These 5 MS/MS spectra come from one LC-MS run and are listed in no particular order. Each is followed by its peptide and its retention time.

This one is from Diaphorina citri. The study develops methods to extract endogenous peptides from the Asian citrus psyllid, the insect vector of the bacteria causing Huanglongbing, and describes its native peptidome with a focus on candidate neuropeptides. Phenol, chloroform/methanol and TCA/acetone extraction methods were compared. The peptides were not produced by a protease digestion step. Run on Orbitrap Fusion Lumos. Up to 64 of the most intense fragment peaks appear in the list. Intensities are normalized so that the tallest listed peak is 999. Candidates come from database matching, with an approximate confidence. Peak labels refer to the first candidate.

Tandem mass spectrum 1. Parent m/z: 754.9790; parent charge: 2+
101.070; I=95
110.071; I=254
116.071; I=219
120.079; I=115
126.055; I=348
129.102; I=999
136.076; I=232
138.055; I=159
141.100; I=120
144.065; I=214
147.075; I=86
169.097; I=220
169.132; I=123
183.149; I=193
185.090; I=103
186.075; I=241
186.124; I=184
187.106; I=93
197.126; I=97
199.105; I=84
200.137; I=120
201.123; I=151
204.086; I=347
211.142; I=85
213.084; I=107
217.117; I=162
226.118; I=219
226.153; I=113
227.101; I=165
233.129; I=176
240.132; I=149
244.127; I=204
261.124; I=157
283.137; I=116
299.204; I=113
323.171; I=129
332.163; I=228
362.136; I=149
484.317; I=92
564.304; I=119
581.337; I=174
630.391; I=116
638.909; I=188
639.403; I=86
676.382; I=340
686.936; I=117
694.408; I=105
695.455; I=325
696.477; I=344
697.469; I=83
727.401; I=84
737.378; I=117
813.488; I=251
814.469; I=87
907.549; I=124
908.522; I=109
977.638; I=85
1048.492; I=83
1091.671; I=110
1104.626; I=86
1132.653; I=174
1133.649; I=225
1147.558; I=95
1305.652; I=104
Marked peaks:
| m/z | ion |
|---|---|
| 696.477 | b_7 |
| 695.455 | b_14++ |
| 813.488 | y_8 |
| 638.909 | b_13++ |
| 200.137 | b_2 |
| 686.936 | b_14-NH3++ |
| 630.391 | b_13-NH3++ |
| 299.204 | b_3 |
| 484.317 | b_5 |
| 977.638 | b_10 |
Putative peptide: KAVGKVIPALNGKLT
Assignment confidence: 0.99
RT (min): 30.3

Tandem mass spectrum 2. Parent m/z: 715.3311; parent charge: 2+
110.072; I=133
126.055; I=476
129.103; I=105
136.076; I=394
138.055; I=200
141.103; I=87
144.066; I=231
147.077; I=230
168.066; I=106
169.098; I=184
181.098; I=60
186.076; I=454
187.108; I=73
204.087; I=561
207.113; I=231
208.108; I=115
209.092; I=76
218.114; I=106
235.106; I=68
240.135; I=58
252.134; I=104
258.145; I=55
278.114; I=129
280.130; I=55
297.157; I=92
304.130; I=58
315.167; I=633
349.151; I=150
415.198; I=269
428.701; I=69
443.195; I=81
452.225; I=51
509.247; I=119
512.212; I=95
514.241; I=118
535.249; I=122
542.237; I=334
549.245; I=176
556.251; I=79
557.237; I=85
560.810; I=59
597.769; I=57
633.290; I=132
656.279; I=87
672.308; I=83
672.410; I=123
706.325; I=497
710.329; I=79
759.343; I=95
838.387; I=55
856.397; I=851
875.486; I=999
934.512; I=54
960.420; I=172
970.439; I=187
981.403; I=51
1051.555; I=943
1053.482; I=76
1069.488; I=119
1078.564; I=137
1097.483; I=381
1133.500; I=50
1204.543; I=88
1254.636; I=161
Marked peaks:
| m/z | ion |
|---|---|
| 856.397 | y_8 |
| 315.167 | y_3 |
| 706.325 | precursor-H2O++ |
| 136.076 | imm(Y) |
| 1097.483 | b_10-H2O |
| 542.237 | internal PSYGH |
| 207.113 | internal AY-CO |
| 147.077 | y_1 |
| 970.439 | y_9 |
| 169.098 | internal PA |
| 549.245 | b_10-H2O++ |
| 960.420 | b_9-H2O |
| 349.151 | internal AYN |
| 110.072 | imm(H) |
| 633.290 | b_12-H2O++ |
| 278.114 | internal YN |
| 509.247 | y_5 |
| 208.108 | b_2-H2O |
| 218.114 | y_2 |
| 759.343 | y_7 |
| 297.157 | b_3 |
| 1204.543 | y_11 |
| 141.103 | internal PA-CO |
| 557.237 | b_5-NH3 |
| 672.308 | y_6 |
| 443.195 | b_4-NH3 |
| 556.251 | b_5-H2O |
| 209.092 | b_2-NH3 |
| 428.701 | y_8++ |
| 235.106 | internal AY |
| 597.769 | b_11-H2O++ |
| 280.130 | b_3-NH3 |
| 838.387 | y_8-H2O |
| 452.225 | y_4 |
| 1133.500 | y_10 |
Putative peptide: QPAYNPSYGHPAQ
Assignment confidence: 0.99
RT (min): 19.4

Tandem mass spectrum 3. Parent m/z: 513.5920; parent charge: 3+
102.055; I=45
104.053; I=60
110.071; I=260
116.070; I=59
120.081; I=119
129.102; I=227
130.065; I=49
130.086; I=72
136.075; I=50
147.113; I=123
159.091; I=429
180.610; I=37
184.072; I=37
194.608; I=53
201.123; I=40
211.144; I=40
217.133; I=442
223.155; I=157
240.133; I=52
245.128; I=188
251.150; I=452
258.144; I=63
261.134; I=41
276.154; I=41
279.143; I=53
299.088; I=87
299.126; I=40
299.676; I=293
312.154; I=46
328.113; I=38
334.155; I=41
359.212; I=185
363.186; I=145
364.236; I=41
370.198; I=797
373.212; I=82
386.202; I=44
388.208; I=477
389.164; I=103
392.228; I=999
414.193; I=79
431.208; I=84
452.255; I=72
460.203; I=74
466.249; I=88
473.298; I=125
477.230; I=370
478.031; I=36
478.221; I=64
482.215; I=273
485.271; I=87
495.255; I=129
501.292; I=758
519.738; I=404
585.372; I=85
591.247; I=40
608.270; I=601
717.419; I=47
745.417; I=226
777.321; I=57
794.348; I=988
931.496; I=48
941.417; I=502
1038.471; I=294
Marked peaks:
| m/z | ion |
|---|---|
| 794.348 | y_6 |
| 370.198 | b_3-H2O |
| 501.292 | b_4 |
| 608.270 | y_5 |
| 941.417 | y_7 |
| 388.208 | b_3 |
| 251.150 | b_2 |
| 217.133 | internal PF-CO |
| 159.091 | imm(W) |
| 519.738 | y_8++ |
| 477.230 | y_4 |
| 1038.471 | y_8 |
| 299.676 | b_5++ |
| 110.071 | imm(H) |
| 129.102 | y_1-H2O |
| 745.417 | b_6 |
| 245.128 | internal PF |
| 223.155 | a_2 |
| 363.186 | y_3 |
| 473.298 | a_4 |
| 147.113 | y_1 |
| 120.081 | imm(F) |
| 389.164 | y_6-NH3++ |
| 466.249 | b_7++ |
| 431.208 | internal PFW |
| 373.212 | b_6++ |
| 460.203 | y_4-NH3 |
| 130.086 | y_1-NH3 |
| 258.144 | y_2-H2O |
| 104.053 | imm(M) |
| 777.321 | y_6-NH3 |
| 194.608 | b_3++ |
| 931.496 | b_7 |
| 717.419 | a_6 |
| 102.055 | imm(E) |
| 276.154 | y_2 |
| 334.155 | internal FW |
| 364.236 | internal IHL |
| 211.144 | internal LP |
| 591.247 | y_5-NH3 |
Putative peptide: HIHLPFWMNSEK
Assignment confidence: 0.99
RT (min): 38.9

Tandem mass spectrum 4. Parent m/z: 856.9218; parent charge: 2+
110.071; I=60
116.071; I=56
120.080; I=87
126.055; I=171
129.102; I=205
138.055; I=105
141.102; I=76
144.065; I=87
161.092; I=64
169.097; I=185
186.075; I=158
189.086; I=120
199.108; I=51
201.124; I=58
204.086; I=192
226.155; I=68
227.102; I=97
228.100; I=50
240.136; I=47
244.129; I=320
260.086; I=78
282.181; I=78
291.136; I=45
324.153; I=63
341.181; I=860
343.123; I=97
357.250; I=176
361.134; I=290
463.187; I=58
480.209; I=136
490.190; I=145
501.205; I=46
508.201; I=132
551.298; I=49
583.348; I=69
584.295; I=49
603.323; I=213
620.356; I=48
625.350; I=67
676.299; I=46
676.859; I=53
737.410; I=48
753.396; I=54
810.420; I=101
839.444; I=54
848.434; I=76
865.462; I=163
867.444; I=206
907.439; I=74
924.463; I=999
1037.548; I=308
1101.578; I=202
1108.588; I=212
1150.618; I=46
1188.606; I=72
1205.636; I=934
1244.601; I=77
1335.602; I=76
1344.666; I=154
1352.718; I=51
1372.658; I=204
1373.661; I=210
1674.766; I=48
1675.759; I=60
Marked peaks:
| m/z | ion |
|---|---|
| 924.463 | y_9 |
| 1205.636 | y_12 |
| 341.181 | y_3 |
| 244.129 | y_2 |
| 1037.548 | y_10 |
| 361.134 | b_4 |
| 603.323 | y_12++ |
| 1108.588 | y_11 |
| 1373.661 | b_14 13C |
| 867.444 | y_8 |
| 1372.658 | b_14 |
| 169.097 | internal PA |
| 1344.666 | a_14 |
| 490.190 | b_5-H2O |
| 480.209 | a_5 |
| 508.201 | b_5 |
| 189.086 | b_2 |
| 810.420 | y_7 |
| 227.102 | y_2-NH3 |
| 343.123 | b_4-H2O |
| 120.080 | imm(F) |
| 260.086 | internal SGD |
| 282.181 | internal PAL |
| 1244.601 | b_13 |
| 141.102 | internal PA-CO |
| 907.439 | y_9-NH3 |
| 1188.606 | y_12-NH3 |
| 161.092 | a_2 |
| 324.153 | y_3-NH3 |
| 753.396 | y_6 |
| 676.859 | y_13++ |
| 1352.718 | y_13 |
| 228.100 | b_3-H2O |
| 676.299 | b_7 |
Putative peptide: TSGDFPALGGGQRQPPQ
Assignment confidence: 0.99
RT (min): 28.5

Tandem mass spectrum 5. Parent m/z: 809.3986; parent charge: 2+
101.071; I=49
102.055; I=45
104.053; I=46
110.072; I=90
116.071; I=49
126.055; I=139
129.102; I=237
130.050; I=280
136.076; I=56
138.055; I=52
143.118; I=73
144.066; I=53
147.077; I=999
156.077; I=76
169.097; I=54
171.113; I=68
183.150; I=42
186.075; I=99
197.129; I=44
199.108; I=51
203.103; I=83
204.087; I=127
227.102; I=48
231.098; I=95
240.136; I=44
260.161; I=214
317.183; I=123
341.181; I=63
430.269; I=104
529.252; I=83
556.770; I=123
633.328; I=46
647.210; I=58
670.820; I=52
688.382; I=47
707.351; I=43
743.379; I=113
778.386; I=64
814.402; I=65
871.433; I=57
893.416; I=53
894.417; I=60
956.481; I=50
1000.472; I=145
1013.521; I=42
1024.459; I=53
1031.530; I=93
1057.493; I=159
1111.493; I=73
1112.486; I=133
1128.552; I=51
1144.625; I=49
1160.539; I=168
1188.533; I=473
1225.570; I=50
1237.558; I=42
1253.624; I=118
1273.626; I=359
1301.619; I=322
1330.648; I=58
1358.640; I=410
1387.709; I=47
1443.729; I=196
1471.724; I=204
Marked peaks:
| m/z | ion |
|---|---|
| 147.077 | y_1 |
| 1188.533 | b_11 |
| 1358.640 | b_13 |
| 1273.626 | a_12 |
| 1301.619 | b_12 |
| 130.050 | y_1-NH3 |
| 260.161 | y_2 |
| 1471.724 | b_14 |
| 1443.729 | a_14 |
| 1160.539 | a_11 |
| 1057.493 | b_10 |
| 1000.472 | b_9 |
| 317.183 | y_3 |
| 430.269 | y_4 |
| 231.098 | b_2 |
| 1031.530 | y_10 |
| 529.252 | b_10++ |
| 203.103 | a_2 |
| 143.118 | internal IG-CO |
| 171.113 | internal IG |
| 814.402 | b_7 |
| 1330.648 | a_13 |
| 871.433 | b_8 |
| 670.820 | b_13-H2O++ |
| 101.071 | imm(Q) |
| 1144.625 | y_11 |
| 1387.709 | y_13 |
| 104.053 | imm(M) |
| 102.055 | imm(E) |
| 1013.521 | y_10-H2O |
Putative peptide: TEDQLRAGEGMIGLQ
Assignment confidence: 0.99
RT (min): 34.3